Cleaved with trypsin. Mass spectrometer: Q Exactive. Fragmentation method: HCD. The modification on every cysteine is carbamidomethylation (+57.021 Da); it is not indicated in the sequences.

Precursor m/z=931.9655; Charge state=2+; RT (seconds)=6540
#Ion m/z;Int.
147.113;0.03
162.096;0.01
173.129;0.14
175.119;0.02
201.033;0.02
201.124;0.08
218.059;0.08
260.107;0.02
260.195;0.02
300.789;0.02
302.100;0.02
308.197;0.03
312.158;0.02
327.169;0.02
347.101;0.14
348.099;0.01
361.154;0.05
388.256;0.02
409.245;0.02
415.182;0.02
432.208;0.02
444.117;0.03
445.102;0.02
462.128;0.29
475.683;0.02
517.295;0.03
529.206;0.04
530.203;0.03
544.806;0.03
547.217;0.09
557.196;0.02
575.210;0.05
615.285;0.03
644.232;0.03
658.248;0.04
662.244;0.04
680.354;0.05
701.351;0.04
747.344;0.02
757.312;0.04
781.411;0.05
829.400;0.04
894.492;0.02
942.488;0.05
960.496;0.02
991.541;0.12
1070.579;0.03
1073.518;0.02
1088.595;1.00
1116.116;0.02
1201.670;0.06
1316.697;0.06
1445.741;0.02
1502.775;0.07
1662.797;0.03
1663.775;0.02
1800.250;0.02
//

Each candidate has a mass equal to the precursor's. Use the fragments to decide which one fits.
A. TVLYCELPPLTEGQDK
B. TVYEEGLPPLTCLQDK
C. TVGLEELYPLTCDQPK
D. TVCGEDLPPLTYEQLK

D = TVCGEDLPPLTYEQLK.

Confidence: 99%
Fragment annotation: y1+ at 147.11, a2+ at 173.13, b2+ at 201.12, CG internal at 218.06, VC internal at 260.11, y2+ at 260.20, GED internal at 302.10, LPP internal at 308.20, CGE internal at 347.10, b3+ at 361.15, y3+ at 388.26, PPLT internal at 409.25, GEDL internal at 415.18, CGED internal at 462.13, y4+ at 517.30, b5-H2O+ at 529.21, y9++ at 544.81, b5+ at 547.22, b6-H2O+ at 644.23, b6+ at 662.24, y5+ at 680.35, PPLTYE internal at 701.35, b7-H2O+ at 757.31, y6+ at 781.41, y7+ at 894.49, y8+ at 991.54, y9-H2O+ at 1070.58, y9+ at 1088.60, y10+ at 1201.67, y11+ at 1316.70, y12+ at 1445.74, y13+ at 1502.78, y14+ at 1662.80